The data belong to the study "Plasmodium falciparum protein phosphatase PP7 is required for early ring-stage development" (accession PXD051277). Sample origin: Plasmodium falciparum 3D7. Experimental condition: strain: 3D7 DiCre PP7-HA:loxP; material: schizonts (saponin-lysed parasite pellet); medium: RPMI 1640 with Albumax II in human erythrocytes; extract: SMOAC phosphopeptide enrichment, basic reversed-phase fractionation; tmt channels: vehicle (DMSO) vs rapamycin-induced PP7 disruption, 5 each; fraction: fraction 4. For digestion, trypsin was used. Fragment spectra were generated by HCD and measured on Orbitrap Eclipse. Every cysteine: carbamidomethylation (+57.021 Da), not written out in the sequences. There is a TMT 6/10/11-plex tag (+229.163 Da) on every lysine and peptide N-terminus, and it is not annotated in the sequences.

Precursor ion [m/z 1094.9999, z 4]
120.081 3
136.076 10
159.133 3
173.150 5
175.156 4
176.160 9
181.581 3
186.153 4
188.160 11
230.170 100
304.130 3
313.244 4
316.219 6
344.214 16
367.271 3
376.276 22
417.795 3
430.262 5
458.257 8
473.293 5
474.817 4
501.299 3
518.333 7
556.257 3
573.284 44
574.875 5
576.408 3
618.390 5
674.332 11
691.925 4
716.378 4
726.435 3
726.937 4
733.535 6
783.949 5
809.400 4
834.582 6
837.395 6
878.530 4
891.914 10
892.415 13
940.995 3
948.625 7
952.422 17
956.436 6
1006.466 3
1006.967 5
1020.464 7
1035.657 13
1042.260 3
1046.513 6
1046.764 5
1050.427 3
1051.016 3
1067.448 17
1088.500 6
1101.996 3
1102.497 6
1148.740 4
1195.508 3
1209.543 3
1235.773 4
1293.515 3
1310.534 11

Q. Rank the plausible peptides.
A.
1) NNDTYDDQDKDEQYVDT(ph)DDS(ph)FSLSNTKK, 85%
2) NNDTYDDQDKDEQY(ph)VDTDDS(ph)FSLSNTKK, 15%

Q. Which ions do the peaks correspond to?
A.
y1	376.28
y2	733.54
y2 2+	367.27
y3	834.58
y3 2+	417.80
y4	948.63
y4 2+	474.82
y5	1035.66
y5 2+	518.33
y6	1148.74
y6 2+	574.88
y7	1235.77
y7 2+	618.39
y8 2+	691.93
b1	344.21
b2	458.26
b3	573.28
b4	674.33
b5	837.40
b6	952.42
b7	1067.45
b8	1195.51
b9	1310.53
b11 2+	891.91
b12 2+	956.44
b13 2+	1020.46
b14 2+	1102.00
y9-H3PO4 2+	726.44
y10-H3PO4 2+	783.95
b3-NH3	556.26
b7-NH3	1050.43
b9-NH3	1293.52
a1	316.22
a2	430.26
a5	809.40
DK internal	473.29
DQDK internal	716.38
immonium F	120.08
immonium Y	136.08
cleaved tag	230.17
y9-H3PO4 2+ isotope	726.94
b11 2+ isotope	892.42
b14 2+ isotope	1102.50

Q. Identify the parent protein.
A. Ubiquitin carboxyl-terminal hydrolase 1, putative (PF3D7_0104300, Q8I296), residues 100 to 127.

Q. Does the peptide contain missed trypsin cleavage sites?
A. The enzyme failed to cut after K10 and K27, giving a count of 2.